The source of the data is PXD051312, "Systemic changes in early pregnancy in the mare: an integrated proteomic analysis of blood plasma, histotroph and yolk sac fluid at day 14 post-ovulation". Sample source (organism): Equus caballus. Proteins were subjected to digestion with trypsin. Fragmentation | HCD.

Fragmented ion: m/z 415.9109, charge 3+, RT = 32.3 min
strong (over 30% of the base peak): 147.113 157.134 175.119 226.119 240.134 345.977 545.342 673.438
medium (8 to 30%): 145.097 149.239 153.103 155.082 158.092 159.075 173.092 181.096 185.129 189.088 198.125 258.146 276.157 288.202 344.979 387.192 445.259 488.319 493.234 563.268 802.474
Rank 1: LATASEKGTVIR
Confidence: 0.99
Modified residues: none
Calculated mass: 1244.7089 Da
Share of listed intensity explained: 68%
Protein match: WD repeat domain phosphoinositide-interacting protein 2 (WIPI2, F6YPD8)
Residues: 225-236
Taxon: Equus caballus
Observed mass: 1244.711 Da
Order not fixed by the main ion series: L1-A2, T3-A4, T9-V10
Interpreted peaks: 145.097 [int(AT-28)]; 155.082 [int(AT-18)]; 157.134 [a2]; 158.092 [y1-17]; 159.075 [int(AS)]; 173.092 [int(AT)]; 175.119 [y1]; 185.129 [b2]; 240.134 [int(EK-18)]; 258.146 [int(EK)]; 288.202 [y2]; 445.259 [y8(2+)]; 488.319 [y4]; 545.342 [y5]; 673.438 [y6]; 802.474 [y7]